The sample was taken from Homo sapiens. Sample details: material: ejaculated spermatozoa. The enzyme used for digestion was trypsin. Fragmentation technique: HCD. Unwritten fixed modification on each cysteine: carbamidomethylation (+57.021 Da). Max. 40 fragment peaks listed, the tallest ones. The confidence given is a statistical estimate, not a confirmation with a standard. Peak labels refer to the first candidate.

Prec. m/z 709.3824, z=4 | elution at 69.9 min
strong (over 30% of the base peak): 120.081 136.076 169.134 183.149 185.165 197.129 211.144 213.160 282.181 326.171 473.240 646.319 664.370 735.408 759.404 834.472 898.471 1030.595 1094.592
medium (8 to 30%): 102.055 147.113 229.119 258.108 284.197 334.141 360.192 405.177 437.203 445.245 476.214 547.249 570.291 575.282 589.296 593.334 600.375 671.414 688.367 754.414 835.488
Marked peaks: internal-VEP 326.171; F immonium 120.081; y8 898.471; a2 185.165; Y immonium 136.076; y8-CH4SO 834.472; internal-PIDF 473.240; b2 213.160; y10-CH4SO 1030.595; y10 1094.592; b8 759.404; y7 735.408; internal-PIA 282.181; y6 664.370; b7 688.367; E immonium 102.055; y7-CH4SO 671.414; internal-AFAD 405.177; y5 593.334; y6-CH4SO 600.375; b3 284.197; internal-FAD 334.141; internal-PVYAAS 589.296; internal-ADA 258.108; internal-PVY 360.192; internal-PIDFP 570.291; y1 147.113
ID: IVAFADAAVEPIDFPIAPVYAASM[+15.9949]VLK [fairly confident]
Elemental formula: C134H208N28O37S
Intensity explained: 68%
Cleavages seen: 10 of 26
Protein: Acetyl-CoA acetyltransferase, mitochondrial (ACAT1, P24752)
Protein's organism: Homo sapiens
Measured neutral mass: 2833.500 Da
Stretches of unproven order: I1-V2, F4-A7, V9-A17, P18-V19, S23-L26